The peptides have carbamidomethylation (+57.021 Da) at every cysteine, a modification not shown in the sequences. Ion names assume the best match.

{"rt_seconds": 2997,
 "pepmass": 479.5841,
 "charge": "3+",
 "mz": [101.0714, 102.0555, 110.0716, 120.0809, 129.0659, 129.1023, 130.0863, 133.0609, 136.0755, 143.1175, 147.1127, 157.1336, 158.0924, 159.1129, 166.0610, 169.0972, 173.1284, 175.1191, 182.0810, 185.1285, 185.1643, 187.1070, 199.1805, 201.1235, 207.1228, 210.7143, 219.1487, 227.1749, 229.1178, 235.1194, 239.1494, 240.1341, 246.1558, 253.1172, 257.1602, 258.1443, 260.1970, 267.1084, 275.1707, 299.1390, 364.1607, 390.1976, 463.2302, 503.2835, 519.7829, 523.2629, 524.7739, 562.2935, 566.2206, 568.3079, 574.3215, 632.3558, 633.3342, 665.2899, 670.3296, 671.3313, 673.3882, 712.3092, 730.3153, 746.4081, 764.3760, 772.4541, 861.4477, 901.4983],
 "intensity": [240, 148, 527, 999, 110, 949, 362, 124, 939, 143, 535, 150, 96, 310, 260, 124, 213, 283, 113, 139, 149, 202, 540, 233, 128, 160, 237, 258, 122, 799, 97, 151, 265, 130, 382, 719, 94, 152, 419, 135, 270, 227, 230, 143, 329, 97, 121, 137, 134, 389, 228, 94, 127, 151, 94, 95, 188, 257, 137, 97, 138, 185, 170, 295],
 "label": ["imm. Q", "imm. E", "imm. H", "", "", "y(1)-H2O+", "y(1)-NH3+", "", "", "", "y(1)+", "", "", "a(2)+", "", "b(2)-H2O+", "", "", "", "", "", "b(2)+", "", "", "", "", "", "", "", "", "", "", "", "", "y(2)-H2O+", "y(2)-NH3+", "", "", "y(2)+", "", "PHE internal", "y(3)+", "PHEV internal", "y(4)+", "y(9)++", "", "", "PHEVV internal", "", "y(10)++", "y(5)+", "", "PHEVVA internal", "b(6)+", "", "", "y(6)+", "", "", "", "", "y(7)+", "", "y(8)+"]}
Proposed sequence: VSDPHEVVALDQK
Certainty: high, 99%
Theoretical neutral mass: 1435.7307 Da
Error: -0.2 ppm
Matched intensity: 47%
Backbone bonds with an ion: 11 of 12

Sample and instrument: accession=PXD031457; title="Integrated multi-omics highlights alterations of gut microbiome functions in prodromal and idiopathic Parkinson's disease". Recorded for this sample: organism: human gut metagenome; material: feces. The proteins underwent trypsin digestion. Measurements were performed with Q Exactive HF as the instrument.